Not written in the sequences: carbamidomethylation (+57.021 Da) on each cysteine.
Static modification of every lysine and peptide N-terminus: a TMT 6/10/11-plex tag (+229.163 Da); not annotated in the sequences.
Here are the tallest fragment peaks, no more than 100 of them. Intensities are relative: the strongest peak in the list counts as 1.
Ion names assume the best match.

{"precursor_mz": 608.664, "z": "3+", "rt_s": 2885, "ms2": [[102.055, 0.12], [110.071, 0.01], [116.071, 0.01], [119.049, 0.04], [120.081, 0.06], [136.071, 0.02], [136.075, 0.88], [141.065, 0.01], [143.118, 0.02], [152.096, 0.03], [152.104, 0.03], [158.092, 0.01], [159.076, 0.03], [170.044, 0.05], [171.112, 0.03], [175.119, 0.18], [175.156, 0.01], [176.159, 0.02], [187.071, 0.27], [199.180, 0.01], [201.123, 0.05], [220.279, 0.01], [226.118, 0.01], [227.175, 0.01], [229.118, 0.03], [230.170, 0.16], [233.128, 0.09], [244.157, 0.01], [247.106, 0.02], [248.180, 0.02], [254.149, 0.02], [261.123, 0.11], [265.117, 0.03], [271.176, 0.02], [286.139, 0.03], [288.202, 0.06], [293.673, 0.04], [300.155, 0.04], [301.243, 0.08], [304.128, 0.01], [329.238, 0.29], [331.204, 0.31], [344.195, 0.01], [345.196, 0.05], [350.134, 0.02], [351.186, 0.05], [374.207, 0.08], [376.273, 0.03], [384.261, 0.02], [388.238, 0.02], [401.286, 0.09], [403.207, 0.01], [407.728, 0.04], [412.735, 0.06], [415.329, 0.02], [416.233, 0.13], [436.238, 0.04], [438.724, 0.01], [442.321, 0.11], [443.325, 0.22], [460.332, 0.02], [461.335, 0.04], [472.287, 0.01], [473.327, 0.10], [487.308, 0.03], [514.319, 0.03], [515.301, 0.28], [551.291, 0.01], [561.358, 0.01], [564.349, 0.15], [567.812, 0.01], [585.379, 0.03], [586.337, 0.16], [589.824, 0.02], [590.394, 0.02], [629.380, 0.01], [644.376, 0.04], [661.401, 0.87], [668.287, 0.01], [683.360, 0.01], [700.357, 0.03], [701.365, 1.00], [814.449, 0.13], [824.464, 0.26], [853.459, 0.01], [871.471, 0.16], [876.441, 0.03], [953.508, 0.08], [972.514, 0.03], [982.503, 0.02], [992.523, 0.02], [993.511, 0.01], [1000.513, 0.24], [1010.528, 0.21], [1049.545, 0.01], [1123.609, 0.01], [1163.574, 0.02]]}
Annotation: y1 (175.119), y2 (288.202), y3 (401.286), y4 (564.349), y5 (661.401), y5(2+) (331.204), y6 (824.464), y6(2+) (412.735), y7 (953.508), y8 (1010.528), y9 (1123.609), b1 (345.196), b2 (416.233), b3 (515.301), b4 (586.337), b5 (701.365), b6 (814.449), b7 (871.471), b8 (1000.513), b9 (1163.574), y1-NH3 (158.092), y2-NH3 (271.176), y3-NH3 (384.261), y5-NH3 (644.376), y8-H2O (992.523), b5-H2O (683.360), b7-H2O (853.459), b8-H2O (982.503), a2 (388.238), a3 (487.308), a8 (972.514), internal AV-CO (143.118), internal AD-CO (159.076), internal AV (171.112), internal AD (187.071), internal LI-CO (199.180), internal DL-CO (201.123), internal LI (227.175), internal DL (229.118), internal YP-CO (233.128), internal YP (261.123), internal VAD (286.139), internal ADL (300.155), internal GEY (350.134), internal PYL (374.207), imm. E (102.055), imm. Y (136.075), intact tag (230.170)
Ranking: {"DAVADLGEYPYLIR": "99%"}
Elemental formula: C81[13C]4H131N18[15N]O25
Calculated mass: 1822.9668 Da
Bond coverage: 13 of 13
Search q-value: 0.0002
Taxon: Oceanidesulfovibrio marinus
Order not fixed by the main ion series: none

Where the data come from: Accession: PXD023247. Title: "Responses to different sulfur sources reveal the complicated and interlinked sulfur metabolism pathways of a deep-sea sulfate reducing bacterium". Source organism: Oceanidesulfovibrio marinus. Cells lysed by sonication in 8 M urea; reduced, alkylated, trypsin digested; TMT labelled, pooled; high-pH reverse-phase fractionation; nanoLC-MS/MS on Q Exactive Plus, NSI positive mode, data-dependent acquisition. The sample: run type: fraction series; strain: CS1; material: cells. Digestion of the proteins employed trypsin. Fragmentation was carried out by HCD, with Q Exactive Plus as the instrument.